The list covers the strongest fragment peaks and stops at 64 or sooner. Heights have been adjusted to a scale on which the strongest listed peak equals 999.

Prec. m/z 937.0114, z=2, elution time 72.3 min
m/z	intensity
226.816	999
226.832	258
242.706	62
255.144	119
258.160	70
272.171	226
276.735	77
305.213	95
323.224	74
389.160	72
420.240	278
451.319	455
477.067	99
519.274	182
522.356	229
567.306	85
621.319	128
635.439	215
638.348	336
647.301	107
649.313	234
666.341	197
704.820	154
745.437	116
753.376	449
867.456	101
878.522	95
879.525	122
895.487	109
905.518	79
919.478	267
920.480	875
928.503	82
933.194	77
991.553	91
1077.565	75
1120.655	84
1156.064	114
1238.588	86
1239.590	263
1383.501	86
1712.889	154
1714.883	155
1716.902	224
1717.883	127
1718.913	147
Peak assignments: intact tag (305.213); b1 (420.240); y1 (451.319); y2 (522.356); b2 (567.306); y3 (635.439); b3 (638.348); b4 (753.376); y6 (878.522); prec-NH3²⁺ (928.503); y8 (1120.655); b9 (1238.588)
Proposed peptides:
#1 (+304.21)-DFADIEGADIAK(+304.21), probability 99%
Mods: a TMTpro tag on the N-terminus and a TMTpro tag on K12
Elemental formula: C71[13C]14H135N15[15N]4O27
Calculated monoisotopic mass: 1872.0126 Da
Precursor mass error: -2.3 ppm
Backbone bonds with an ion: 8 of 11
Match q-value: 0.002
Neutral mass: 1872.008 Da
Order not fixed by the main ion series: I5-E6, G7-D9

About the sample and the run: Cleaved with trypsin. Instrument used: Orbitrap Fusion Lumos.